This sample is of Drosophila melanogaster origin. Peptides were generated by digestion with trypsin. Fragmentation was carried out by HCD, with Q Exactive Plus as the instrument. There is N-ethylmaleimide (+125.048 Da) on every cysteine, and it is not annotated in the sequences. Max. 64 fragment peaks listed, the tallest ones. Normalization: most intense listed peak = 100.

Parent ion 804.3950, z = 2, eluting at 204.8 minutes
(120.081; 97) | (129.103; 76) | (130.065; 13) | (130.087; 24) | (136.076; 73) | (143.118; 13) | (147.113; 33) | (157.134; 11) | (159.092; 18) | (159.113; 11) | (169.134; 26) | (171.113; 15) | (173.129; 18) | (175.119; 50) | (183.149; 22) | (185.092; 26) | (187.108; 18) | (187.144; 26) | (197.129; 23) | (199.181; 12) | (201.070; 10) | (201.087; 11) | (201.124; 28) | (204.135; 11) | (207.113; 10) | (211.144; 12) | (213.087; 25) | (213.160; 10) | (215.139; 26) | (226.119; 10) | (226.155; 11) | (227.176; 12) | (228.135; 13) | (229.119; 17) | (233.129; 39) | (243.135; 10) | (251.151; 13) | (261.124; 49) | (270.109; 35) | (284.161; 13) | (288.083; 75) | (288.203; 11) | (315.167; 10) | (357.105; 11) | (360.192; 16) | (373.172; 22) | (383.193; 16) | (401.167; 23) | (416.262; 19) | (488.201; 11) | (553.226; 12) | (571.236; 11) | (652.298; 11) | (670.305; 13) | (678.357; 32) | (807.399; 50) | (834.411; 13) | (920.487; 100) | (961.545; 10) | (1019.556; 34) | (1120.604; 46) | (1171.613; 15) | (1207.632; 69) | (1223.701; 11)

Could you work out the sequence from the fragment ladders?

Precursor at m/z 804.3950 and 2+, hence neutral mass 1606.775 Da.

y series, read from the C-terminus, beginning at water plus a proton (19.018):
y1 175.119: +156.101 = R
y2 288.203: +113.084 = L/I
y3 416.262: +128.059 = Q
y5 678.357: +262.095 = possibly D + F, or M + M
y6 807.399: +129.042 = E
y7 920.487: +113.088 = L/I
y8 1019.556: +99.069 = V
y9 1120.604: +101.048 = T
y10 1207.632: +87.028 = S
From the last y ion to the intact peptide (MH+): 400.15 = a stretch that the mass alone does not identify

b ladder, starting at 1.007 for a proton, read from the N-terminus:
b ion 288.083: +287.076 = a stretch that the mass alone does not identify
b ion 401.167: +113.084 = L/I
b ion 488.201: +87.034 = S

So far the sequence reads <287.076>LSTVLE<262.095>QLR, with masses in place of the unread parts. Each L may be isoleucine.

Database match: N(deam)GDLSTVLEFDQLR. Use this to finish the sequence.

287.076: N(deam)GD, 287.075 by calculation
262.095: FD, 262.095 by calculation
Peptide mass: 1606.784 Da (calculated).

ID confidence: 90%
Fragment ions: 120.08 is immonium F | 175.12 is y1 | 288.08 is b3 | 288.20 is y2 | 373.17 is a4 | 401.17 is b4 | 416.26 is y3 | 488.20 is b5 | 571.24 is b6-H2O | 670.31 is b7-H2O | 678.36 is y5 | 807.40 is y6 | 920.49 is y7 | 1019.56 is y8 | 1120.60 is y9 | 1207.63 is y10